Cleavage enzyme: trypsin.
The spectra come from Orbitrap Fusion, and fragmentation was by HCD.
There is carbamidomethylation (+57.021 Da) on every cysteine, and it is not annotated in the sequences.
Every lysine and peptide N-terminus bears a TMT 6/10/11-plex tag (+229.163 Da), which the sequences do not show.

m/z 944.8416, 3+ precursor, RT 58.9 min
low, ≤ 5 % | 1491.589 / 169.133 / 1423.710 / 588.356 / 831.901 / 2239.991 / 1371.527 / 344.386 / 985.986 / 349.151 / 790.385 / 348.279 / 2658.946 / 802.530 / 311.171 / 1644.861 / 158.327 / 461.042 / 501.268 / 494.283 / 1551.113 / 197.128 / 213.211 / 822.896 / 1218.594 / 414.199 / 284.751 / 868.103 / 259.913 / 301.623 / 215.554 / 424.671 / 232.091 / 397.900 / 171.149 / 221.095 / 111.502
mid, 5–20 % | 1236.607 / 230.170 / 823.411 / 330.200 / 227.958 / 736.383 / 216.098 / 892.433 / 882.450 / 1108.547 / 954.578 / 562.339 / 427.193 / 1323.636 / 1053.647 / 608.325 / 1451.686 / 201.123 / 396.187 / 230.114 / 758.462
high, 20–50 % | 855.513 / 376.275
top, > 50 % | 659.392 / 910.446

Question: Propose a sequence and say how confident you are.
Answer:
1. TYNQSSPTQSQQTVVVPVPGEK, probability 99%

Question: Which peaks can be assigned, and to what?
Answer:
169.13,internal VP-CO
197.13,internal VP
201.12,internal TV
216.10,internal QS
230.11,internal TQ
230.17,intact tag
330.20,y4(2+)
376.28,y1
414.20,internal SPTQ
494.28,b2
562.34,y3
608.33,b3
659.39,y4
736.38,b4
758.46,y5
823.41,b5
855.51,y6
882.45,a6
892.43,b6-H2O
910.45,b6
954.58,y7
1053.65,y8
1108.55,b8
1218.59,b9-H2O
1236.61,b9
1323.64,b10
1423.71,a11
1451.69,b11